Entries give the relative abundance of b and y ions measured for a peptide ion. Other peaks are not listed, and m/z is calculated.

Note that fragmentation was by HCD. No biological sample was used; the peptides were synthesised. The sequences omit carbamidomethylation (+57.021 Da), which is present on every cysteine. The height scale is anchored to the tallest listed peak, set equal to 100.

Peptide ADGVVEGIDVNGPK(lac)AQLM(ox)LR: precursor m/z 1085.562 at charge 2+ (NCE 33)
175.119:100 = y1; 187.071:14 = b2; 244.093:45 = b3; 288.203:8 = y2; 343.161:49 = b4; 435.238:13 = y3; 442.230:15 = b5; 548.323:10 = y4
571.272:9 = b6; 628.294:7 = b7; 676.381:8 = y5; 747.418:11 = y6; 856.405:10 = b9; 1044.587:10 = y8; 1101.609:17 = y9; 1215.651:15 = y10
1429.747:8 = y12

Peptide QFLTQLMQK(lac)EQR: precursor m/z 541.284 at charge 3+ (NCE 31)
175.119:32 = y1; 276.134:13 = b2; 303.178:35 = y2; 316.672:6 = y4²⁺; 380.701:4 = y5²⁺; 389.218:18 = b3; 432.220:37 = y3; 446.221:12 = y6²⁺
490.266:13 = b4; 502.763:2 = y7²⁺; 595.816:1 = b9²⁺; 618.325:25 = b5; 632.336:76 = y4; 731.409:15 = b6; 760.395:100 = y5; 862.449:3 = b7
891.435:46 = y6; 990.508:3 = b8; 1004.519:11 = y7; 1132.578:1 = y8

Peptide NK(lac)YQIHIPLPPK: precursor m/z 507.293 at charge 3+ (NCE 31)
147.113:19 = y1; 171.113:2 = y3²⁺; 244.166:28 = y2; 276.181:16 = y5²⁺; 315.166:24 = b2; 341.218:100 = y3; 360.190:1 = b5²⁺; 401.253:6 = y7²⁺
428.719:11 = b6²⁺; 454.302:2 = y4; 478.230:3 = b3; 485.261:3 = b7²⁺; 533.788:1 = b8²⁺; 551.355:27 = y5; 590.330:6 = b9²⁺; 603.356:15 = y10²⁺
606.288:9 = b4; 664.439:8 = y6; 687.382:1 = b11²⁺; 703.414:5 = y11²⁺; 719.372:7 = b5; 801.498:12 = y7; 856.431:7 = b6; 914.582:3 = y8
969.515:2 = b7; 1179.652:2 = b9

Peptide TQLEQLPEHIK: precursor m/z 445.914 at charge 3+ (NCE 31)
147.113:43 = y1; 230.114:49 = b2; 260.197:10 = y2; 312.179:25 = y5²⁺; 343.198:16 = b3; 397.256:11 = y3; 432.751:2 = y7²⁺; 472.240:15 = b4
497.272:1 = y8²⁺; 526.298:6 = y4; 538.772:1 = b9²⁺; 553.814:4 = y9²⁺; 600.299:8 = b5; 623.351:100 = y5; 713.383:1 = b6; 736.435:18 = y6
864.494:4 = y7; 939.478:1 = b8; 993.536:5 = y8

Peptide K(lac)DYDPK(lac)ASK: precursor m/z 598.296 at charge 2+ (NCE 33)
147.113:10 = y1; 234.145:13 = y2; 305.182:14 = y3; 316.150:35 = b2; 359.193:1 = y6²⁺; 446.208:1 = b6²⁺; 479.214:11 = b3; 481.727:1 = b7²⁺
505.298:5 = y4; 594.241:13 = b4; 602.351:100 = y5; 691.293:2 = b5; 717.378:17 = y6; 880.441:37 = y7; 891.409:2 = b6; 962.447:3 = b7
995.468:37 = y8; 1049.479:1 = b8

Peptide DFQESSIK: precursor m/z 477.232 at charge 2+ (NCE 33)
147.113:98 = y1; 260.197:35 = y2; 263.103:40 = b2; 347.229:26 = y3; 391.161:20 = b3; 434.261:60 = y4; 563.304:100 = y5; 691.362:100 = y6

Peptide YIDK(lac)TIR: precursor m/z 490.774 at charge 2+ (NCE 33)
175.119:9 = y1; 277.155:4 = b2; 288.203:3 = y2; 295.187:1 = y4²⁺; 352.701:1 = y5²⁺; 389.251:7 = y3; 392.182:1 = b3; 409.243:1 = y6²⁺
589.367:22 = y4; 704.394:100 = y5; 817.478:23 = y6

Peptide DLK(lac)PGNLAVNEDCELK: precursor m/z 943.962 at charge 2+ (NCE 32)
147.113:100 = y1; 229.118:34 = b2; 260.197:81 = y2; 389.239:19 = y3; 441.240:54 = b8²⁺; 490.774:14 = b9²⁺; 583.309:44 = b5; 652.811:18 = y11²⁺
681.322:6 = y12²⁺; 697.352:3 = b6; 749.846:6 = b13²⁺; 829.906:11 = y14²⁺; 1361.637:36 = y12

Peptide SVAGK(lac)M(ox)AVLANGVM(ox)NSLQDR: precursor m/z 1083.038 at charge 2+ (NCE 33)
175.119:100 = y1; 187.108:16 = b2; 258.145:30 = b3; 418.204:12 = y3; 515.282:20 = b5; 531.289:11 = y4; 618.321:15 = y5; 643.842:88 = b13²⁺
733.355:15 = b7; 832.423:13 = b8; 879.399:17 = y7; 1035.489:20 = y9; 1220.569:59 = y11; 1333.653:56 = y12; 1432.721:31 = y13; 1433.713:21 = b14
1503.758:23 = y14

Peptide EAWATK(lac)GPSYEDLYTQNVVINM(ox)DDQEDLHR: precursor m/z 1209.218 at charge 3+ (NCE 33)
175.119:100 = y1; 201.087:30 = b2; 1027.444:36 = y8; 1288.522:52 = y10; 1401.606:47 = y11

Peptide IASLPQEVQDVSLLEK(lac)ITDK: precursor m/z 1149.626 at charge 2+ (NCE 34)
147.113:30 = y1; 185.128:98 = b2; 262.140:21 = y2; 272.160:100 = b3; 363.187:74 = y3; 476.271:34 = y4; 676.388:61 = y5; 805.430:37 = y6
918.514:48 = y7; 957.507:15 = y16²⁺; 1031.598:19 = y8; 1118.630:97 = y9; 1217.699:28 = y10; 1332.726:33 = y11; 1460.784:51 = y12; 1559.853:27 = y13
1688.895:19 = y14; 1914.007:29 = y16

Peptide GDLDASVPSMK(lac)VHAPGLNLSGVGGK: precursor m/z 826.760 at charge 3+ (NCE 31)
147.113:22 = y1; 173.056:4 = b2; 204.134:5 = y2; 261.156:21 = y3; 286.140:8 = b3; 360.224:1 = y4; 401.167:16 = b4; 417.246:5 = y5
472.204:9 = b5; 499.785:1 = y11²⁺; 504.278:25 = y6; 559.236:9 = b6; 587.276:1 = b11²⁺; 603.833:4 = y13²⁺; 705.340:8 = b13²⁺; 731.405:6 = y8
755.357:2 = b8; 818.946:1 = y16²⁺; 842.389:1 = b9; 844.489:2 = y9; 862.462:2 = y17²⁺; 901.510:8 = y10; 910.988:100 = y18²⁺; 960.522:5 = y19²⁺
998.563:32 = y11; 1004.038:13 = y20²⁺; 1039.557:10 = y21²⁺; 1060.028:1 = b21²⁺; 1097.070:1 = y22²⁺; 1138.073:1 = b23²⁺; 1206.659:14 = y13; 1272.614:1 = b12
1305.727:4 = y14; 1480.710:5 = b14; 1505.844:1 = y15; 1634.784:1 = b16; 1636.884:1 = y16

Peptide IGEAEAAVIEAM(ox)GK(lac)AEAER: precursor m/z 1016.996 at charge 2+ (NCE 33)
171.113:16 = b2; 175.119:43 = y1; 300.155:31 = b3; 304.162:7 = y2; 371.193:36 = b4; 375.199:21 = y3; 500.235:17 = b5; 571.272:24 = b6
575.278:21 = y5; 642.309:26 = b7; 741.378:14 = b8; 775.394:9 = y6; 832.416:40 = y7; 979.451:16 = y8; 1050.488:37 = y9; 1179.531:68 = y10
1292.615:100 = y11; 1391.683:41 = y12; 1462.721:44 = y13; 1533.758:32 = y14